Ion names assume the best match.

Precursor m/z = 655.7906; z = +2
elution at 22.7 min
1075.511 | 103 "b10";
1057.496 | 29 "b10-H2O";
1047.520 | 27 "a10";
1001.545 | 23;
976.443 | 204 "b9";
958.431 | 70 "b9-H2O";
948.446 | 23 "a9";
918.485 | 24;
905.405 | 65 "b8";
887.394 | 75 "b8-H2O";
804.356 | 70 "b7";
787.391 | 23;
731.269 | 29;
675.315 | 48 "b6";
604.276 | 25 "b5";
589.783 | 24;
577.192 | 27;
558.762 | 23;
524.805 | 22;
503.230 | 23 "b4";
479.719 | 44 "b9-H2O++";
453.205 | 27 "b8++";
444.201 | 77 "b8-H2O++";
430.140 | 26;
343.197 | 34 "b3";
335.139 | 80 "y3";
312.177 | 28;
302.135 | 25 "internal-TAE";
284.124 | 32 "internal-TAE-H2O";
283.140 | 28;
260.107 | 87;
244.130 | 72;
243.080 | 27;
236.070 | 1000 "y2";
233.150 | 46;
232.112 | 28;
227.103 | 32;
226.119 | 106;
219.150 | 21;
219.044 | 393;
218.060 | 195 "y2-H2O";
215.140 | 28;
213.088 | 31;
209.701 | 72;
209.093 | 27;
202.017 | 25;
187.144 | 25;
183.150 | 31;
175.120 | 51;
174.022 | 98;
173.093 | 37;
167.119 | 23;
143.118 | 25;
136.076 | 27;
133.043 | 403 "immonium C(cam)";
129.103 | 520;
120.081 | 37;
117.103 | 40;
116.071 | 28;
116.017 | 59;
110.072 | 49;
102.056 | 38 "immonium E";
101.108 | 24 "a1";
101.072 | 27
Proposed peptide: KVDC[+57.0215]TAETAVC[+57.0215]G [highly likely, 95%]
Chemical formula: C51H87N15O21S2; Mass error: +1.8 ppm; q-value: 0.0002

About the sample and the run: Organism(s): Macrostomum lignano. The sample: strain: DV1; material: tail tissue; extract: deglycosylated. Protein digestion was performed with Lys-N. For these measurements the instrument was Q Exactive and fragmentation was done by HCD.